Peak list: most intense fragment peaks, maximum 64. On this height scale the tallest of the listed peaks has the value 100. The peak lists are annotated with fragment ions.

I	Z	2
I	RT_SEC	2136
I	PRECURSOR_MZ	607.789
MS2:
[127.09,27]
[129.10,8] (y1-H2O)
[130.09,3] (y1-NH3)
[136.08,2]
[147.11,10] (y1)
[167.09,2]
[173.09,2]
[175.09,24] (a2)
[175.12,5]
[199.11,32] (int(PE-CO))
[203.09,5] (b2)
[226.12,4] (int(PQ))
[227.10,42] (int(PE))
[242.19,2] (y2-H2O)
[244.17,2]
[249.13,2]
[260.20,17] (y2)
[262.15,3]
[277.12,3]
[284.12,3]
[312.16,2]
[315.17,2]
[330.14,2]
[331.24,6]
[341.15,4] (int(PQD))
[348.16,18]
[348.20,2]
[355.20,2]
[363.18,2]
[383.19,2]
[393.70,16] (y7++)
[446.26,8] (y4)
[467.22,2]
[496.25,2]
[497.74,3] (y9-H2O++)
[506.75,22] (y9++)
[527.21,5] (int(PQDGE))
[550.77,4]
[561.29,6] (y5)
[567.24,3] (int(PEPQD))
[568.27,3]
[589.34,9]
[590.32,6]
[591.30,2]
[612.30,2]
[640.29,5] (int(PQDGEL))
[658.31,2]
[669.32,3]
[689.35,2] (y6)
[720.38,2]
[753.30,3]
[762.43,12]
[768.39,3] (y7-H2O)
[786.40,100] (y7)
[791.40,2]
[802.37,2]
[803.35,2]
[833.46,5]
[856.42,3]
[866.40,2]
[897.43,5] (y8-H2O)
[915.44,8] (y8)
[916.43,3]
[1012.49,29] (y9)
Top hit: AMPEPQDGELK
Match probability: 99%
Not ruled out: nothing close
Elemental formula: C51H83N13O19S
Explained intensity: 70%
Taxon: Homo sapiens
Neutral mass: 1213.563 Da

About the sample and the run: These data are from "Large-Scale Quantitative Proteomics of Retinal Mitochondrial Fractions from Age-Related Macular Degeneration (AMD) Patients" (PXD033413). The origin of the sample is Homo sapiens. Experimental condition: material: retinal pigment epithelium, organelle-enriched fraction; clinical group: early AMD (Minnesota Grading System stage 2). The sample was digested using trypsin. Acquisition was done on Orbitrap Fusion Lumos.